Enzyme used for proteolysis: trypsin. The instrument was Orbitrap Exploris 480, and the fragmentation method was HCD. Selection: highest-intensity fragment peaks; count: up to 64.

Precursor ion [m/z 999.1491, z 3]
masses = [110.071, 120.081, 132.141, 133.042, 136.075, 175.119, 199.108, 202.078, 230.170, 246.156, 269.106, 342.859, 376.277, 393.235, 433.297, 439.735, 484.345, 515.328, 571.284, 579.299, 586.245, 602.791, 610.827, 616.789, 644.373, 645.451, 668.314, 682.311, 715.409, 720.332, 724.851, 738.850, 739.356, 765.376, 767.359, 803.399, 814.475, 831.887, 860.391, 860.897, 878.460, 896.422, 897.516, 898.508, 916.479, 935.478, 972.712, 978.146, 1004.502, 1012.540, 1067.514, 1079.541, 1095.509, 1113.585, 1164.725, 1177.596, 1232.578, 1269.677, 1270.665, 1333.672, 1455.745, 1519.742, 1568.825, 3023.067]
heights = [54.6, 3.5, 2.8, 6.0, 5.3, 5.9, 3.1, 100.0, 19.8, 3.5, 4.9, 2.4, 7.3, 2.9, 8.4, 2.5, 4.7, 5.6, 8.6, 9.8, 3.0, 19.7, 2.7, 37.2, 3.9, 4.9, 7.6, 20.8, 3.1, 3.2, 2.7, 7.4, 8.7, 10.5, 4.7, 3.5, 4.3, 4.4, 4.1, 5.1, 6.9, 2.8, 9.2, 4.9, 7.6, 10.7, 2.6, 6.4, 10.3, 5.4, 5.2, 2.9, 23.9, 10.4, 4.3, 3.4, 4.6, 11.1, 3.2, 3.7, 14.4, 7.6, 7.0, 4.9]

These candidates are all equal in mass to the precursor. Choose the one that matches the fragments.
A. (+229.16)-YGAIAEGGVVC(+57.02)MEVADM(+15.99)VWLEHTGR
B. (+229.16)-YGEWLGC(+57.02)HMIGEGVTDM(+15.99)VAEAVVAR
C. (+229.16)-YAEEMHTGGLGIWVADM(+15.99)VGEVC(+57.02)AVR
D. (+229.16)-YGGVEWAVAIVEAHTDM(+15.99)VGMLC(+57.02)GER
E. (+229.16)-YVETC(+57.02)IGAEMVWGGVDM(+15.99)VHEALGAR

Choose B, (+229.16)-YGEWLGC(+57.02)HMIGEGVTDM(+15.99)VAEAVVAR.

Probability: 99%
Identified fragments: immonium H at 110.071; immonium C(cam) at 133.042; immonium Y at 136.075; y1 at 175.119; whole tag at 230.170; y2 at 246.156; internal-HM at 269.106; b1 at 393.235; y5 at 515.328; b3 at 579.299; b8++ at 616.789; y6 at 644.373; b9++ at 682.311; y7 at 715.409; b10++ at 738.850; b10++ iso1 at 739.356; b4 at 765.376; b11++ at 767.359; y8 at 814.475; b12++ at 831.887; b13++ at 860.391; b13++ iso1 at 860.897; b5 at 878.460; y9-CH4SO at 897.516; b6 at 935.478; y10-CH4SO at 1012.540; a7 at 1067.514; b7 at 1095.509; y11-CH4SO at 1113.585; y11 at 1177.596; b8 at 1232.578; y13-CH4SO at 1269.677; y13 at 1333.672; y15-CH4SO at 1455.745; y15 at 1519.742; y16-CH4SO at 1568.825